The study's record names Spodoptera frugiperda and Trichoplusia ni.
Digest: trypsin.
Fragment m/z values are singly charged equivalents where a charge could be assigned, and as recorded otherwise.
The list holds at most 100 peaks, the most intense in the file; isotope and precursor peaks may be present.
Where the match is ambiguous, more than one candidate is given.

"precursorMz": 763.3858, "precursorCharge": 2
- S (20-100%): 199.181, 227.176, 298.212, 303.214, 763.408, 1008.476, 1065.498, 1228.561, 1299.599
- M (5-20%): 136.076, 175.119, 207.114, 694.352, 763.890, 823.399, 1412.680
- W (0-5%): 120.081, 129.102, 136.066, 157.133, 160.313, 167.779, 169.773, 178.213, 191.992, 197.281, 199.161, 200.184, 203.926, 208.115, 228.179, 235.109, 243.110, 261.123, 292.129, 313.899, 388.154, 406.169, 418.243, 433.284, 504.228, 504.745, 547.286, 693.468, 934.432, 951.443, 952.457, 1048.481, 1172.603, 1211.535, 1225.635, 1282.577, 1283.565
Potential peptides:
#1 LLAYGGQEFEDKR [99%]
Elemental formula: C68H104N18O22; Calculated mass: 1524.7573 Da; Error: -0.1 ppm; Protein match: glutathione transferase (LOC113497263, A0A7E5VWQ0); Protein positions: 21-33; Protein's organism: Trichoplusia ni; Order taken from the database: G6-Q7
What each peak is: imm. F at 120.081 | imm. Y at 136.076 | y1 at 175.119 | a2 at 199.181 | a2 iso1 at 200.184 | internal AY-CO at 207.114 | internal AY-CO iso1 at 208.115 | b2 at 227.176 | b2 iso1 at 228.179 | internal AY at 235.109 | internal GGQ at 243.110 | internal AYG at 292.129 | b3 at 298.212 | y2 at 303.214 | y3 at 418.243 | y8 2+ at 504.745 | y4 at 547.286 | y5 at 694.352 | y6 at 823.399 | y7-NH3 at 934.432 | y8 at 1008.476 | y9 at 1065.498 | y10-NH3 at 1211.535 | y10 at 1228.561 | y11-NH3 at 1282.577 | y11 at 1299.599 | y12 at 1412.680